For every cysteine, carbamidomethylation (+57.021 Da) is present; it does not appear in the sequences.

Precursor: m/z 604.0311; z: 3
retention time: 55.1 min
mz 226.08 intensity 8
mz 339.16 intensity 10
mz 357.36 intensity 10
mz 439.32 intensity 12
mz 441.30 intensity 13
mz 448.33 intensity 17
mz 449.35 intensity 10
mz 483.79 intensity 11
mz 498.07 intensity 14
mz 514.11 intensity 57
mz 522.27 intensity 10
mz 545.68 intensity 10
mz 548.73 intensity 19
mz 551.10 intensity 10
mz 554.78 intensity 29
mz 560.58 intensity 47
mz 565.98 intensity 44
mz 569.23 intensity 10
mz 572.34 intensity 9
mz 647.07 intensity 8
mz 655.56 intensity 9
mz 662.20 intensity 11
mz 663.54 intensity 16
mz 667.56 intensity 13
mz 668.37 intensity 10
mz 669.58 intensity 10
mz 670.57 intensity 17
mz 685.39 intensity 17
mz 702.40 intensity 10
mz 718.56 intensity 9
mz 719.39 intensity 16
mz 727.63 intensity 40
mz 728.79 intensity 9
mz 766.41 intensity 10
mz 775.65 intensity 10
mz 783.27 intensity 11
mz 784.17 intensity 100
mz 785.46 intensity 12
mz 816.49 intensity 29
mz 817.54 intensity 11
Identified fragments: y6 702.40; y7 816.49; y9^2 514.11; y12^2 663.54; y13^2 727.63; y14^2 784.17; y15^3 565.98; b3 357.36; b6 655.56; b8^2 441.30; b9^2 498.07; b10^2 554.78; b13^2 719.39; b15^3 560.58; y6-NH3 685.39; b2-H2O 226.08; b3-H2O 339.16; b7-H2O 766.41; y7 13C 817.54
Ranking:
1. DKLKVAEPINNKSKLL [firm, 99%]
Chemical formula: C81H144N22O24
Theoretical neutral mass: 1809.0724 Da
Mass error: -0.5 ppm
Intensity explained: 67%
Bonds covered: 11 of 15
Protein: Glutamate synthase [NADH] (glt1, Q9C102)
Protein positions: 1256-1271
Neutral mass: 1809.071 Da

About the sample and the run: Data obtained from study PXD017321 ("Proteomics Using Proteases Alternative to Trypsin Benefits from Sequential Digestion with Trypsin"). Sample from Schizosaccharomyces pombe OY26. Fragment spectra were generated by CID and measured on LTQ Orbitrap Elite. MS2 resolution: low (0.5 m/z tolerance).